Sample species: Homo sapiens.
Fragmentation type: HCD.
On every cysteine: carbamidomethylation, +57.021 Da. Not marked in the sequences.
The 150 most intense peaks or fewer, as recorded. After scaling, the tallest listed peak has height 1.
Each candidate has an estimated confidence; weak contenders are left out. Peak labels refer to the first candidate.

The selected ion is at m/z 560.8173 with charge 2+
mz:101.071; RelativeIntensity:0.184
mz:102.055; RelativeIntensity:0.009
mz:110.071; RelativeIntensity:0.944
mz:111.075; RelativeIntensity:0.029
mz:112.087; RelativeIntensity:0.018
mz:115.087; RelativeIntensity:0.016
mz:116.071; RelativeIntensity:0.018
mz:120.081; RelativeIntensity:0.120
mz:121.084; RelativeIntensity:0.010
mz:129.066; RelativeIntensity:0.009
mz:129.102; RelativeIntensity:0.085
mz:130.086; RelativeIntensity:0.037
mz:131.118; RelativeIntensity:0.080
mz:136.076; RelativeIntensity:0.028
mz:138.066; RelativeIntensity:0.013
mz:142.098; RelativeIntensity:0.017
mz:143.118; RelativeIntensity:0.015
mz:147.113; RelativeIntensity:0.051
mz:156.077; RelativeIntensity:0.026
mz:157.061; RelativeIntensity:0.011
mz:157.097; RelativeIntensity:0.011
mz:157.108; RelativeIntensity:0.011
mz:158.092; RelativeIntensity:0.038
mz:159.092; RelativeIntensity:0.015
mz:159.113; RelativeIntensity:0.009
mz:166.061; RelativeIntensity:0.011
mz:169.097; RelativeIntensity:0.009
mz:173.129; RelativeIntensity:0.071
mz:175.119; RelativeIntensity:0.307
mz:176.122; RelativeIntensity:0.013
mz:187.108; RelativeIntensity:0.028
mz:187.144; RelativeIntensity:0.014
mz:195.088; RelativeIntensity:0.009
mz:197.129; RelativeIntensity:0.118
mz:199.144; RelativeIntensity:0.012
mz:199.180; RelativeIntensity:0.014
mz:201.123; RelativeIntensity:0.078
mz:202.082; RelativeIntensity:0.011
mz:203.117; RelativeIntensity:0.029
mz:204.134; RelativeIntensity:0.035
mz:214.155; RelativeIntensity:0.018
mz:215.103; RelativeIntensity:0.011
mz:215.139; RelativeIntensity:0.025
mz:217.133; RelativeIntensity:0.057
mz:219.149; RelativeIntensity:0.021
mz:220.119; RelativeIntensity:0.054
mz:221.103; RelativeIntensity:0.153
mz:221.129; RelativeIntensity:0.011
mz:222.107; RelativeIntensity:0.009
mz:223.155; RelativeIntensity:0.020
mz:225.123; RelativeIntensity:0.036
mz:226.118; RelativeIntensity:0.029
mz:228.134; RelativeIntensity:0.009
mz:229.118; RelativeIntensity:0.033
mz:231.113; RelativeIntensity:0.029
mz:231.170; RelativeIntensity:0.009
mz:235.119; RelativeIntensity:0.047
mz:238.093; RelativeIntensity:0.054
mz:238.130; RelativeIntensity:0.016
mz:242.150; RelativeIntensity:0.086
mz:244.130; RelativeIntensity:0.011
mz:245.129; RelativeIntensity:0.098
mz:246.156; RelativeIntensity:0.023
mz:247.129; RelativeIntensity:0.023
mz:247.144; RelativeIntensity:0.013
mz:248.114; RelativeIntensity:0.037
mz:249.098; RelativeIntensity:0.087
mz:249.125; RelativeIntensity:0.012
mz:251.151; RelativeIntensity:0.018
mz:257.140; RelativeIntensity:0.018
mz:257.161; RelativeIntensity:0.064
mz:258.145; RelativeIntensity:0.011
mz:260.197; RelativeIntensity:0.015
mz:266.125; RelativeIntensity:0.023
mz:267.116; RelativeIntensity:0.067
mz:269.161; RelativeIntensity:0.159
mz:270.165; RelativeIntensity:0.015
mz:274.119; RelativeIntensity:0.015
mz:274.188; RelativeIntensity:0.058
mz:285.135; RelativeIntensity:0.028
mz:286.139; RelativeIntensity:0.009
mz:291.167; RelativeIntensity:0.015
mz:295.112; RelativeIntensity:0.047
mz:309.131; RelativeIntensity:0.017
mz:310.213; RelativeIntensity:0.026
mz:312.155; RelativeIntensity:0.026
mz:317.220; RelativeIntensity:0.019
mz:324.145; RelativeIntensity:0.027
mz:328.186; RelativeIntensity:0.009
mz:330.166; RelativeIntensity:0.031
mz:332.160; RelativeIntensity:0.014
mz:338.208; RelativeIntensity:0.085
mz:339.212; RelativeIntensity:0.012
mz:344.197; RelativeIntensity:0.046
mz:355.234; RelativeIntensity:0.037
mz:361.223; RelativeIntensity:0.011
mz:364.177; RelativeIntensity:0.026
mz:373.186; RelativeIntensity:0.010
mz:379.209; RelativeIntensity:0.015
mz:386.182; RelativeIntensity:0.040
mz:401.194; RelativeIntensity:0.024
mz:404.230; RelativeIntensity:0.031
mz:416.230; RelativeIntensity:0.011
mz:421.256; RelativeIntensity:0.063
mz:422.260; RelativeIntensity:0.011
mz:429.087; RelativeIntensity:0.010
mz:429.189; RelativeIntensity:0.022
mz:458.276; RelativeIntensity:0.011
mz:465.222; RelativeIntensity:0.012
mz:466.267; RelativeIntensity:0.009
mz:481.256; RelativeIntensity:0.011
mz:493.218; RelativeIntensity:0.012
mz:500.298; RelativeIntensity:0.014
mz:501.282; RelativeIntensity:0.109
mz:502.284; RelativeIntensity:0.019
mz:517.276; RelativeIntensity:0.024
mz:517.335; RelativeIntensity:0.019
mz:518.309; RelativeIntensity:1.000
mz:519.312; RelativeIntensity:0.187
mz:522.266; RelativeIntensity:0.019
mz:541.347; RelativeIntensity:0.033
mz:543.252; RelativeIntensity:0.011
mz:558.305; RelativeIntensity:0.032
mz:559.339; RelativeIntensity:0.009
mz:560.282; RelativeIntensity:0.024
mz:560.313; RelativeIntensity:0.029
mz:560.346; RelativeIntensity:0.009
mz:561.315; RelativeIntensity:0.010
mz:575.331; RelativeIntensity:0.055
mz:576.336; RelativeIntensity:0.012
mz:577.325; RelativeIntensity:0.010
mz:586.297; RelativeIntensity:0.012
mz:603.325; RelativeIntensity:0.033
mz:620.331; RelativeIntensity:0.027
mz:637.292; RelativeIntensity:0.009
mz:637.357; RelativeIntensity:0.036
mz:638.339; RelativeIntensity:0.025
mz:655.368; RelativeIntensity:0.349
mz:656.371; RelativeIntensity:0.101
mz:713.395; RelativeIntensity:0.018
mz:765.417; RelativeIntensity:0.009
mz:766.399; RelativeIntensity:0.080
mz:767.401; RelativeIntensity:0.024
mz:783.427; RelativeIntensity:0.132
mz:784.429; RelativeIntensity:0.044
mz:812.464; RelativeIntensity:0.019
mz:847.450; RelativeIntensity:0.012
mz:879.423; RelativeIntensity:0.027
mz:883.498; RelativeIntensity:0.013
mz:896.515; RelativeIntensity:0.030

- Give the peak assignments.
  y1 +R = 175.119; y2 +V = 274.188; y3 +F = 421.256; y4 +P = 518.309; y5 +H = 655.368; y5^2+ = 328.186; y6 +Q = 783.427; y7 +L = 896.515; b2 +(-17.03)-QL = 225.123; b3 +L = 338.208; b4 +Q = 466.267; b5 +H = 603.325; b7 +PF = 847.450; y1-18 = 157.108; y1-17 = 158.092; y2-17 = 257.161; y3-17 = 404.230; y4-18 = 500.298; y4-17 = 501.282; y5-17 = 638.339; y6-17 = 766.399; b5-17 = 586.297; a2 = 197.129; a3 = 310.213; a5 = 575.331; LQ-28 internal = 214.155; PF-28 internal = 217.133; FV-28 internal = 219.149; HP internal = 235.119; QH-28 internal = 238.130; LQ internal = 242.150; PF internal = 245.129; FV internal = 247.144; QH internal = 266.125; PFV internal = 344.197; LLQ internal = 355.234; LQH internal = 379.209; HPFV internal = 481.256; immonium Q = 101.071; immonium H = 110.071; immonium R-17 = 112.087; immonium F = 120.081; immonium H iso1 = 111.075; immonium F iso1 = 121.084; y1 iso1 = 176.122; b3 iso1 = 339.212; y3 iso1 = 422.260; y4-17 iso1 = 502.284; y4 iso1 = 519.312; a5 iso1 = 576.336; y5 iso1 = 656.371; y6-17 iso1 = 767.401; y6 iso1 = 784.429

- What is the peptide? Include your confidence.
  (-17.03)-QLLQHPFVR
Confidence: confident
Other candidates: none in contention

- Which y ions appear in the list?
  y1, y2, y3, y4, y5, y6 and y7.